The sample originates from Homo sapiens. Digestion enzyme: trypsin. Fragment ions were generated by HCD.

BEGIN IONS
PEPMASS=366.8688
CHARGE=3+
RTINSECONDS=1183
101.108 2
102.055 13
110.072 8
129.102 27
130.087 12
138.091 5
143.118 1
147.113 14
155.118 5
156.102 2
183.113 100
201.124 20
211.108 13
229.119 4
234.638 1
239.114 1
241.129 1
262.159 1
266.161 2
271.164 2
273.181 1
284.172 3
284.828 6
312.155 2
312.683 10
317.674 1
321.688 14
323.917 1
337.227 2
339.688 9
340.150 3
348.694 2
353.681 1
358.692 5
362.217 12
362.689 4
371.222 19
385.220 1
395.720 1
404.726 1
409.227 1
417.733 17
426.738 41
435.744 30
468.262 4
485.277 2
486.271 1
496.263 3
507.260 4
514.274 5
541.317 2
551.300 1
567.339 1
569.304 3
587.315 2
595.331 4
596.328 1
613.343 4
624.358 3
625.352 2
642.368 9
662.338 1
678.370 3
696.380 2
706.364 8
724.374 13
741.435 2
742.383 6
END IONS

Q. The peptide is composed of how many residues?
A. The peptide has 9 residues.

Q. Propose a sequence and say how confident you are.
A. EVEVTRTHK
Match probability: 0.99

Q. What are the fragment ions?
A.
immonium K 101.108
a1 102.055
immonium H 110.072
y1-18 129.102
y1-17 130.087
y1 147.113
a2 201.124
b2-18 211.108
b2 229.119
int TH 239.114
y4-18(2+) 262.159
y2-18 266.161
y4(2+) 271.164
y2 284.172
y5-18(2+) 312.683
y5(2+) 321.688
b3-18 340.150
y6-18(2+) 362.217
y6(2+) 371.222
y3 385.220
y7-18(2+) 426.738
y7(2+) 435.744
y8(2+) 485.277
int EVTR 486.271
int TRTH 496.263
y4 541.317
y5-18 624.358
y5 642.368
y6 741.435

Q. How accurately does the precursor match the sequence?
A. The error is +1.5 ppm, given a calculated m/z of 366.8683.

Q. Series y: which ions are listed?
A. y1, y2, y3, y4, y5, y6, y7 and y8.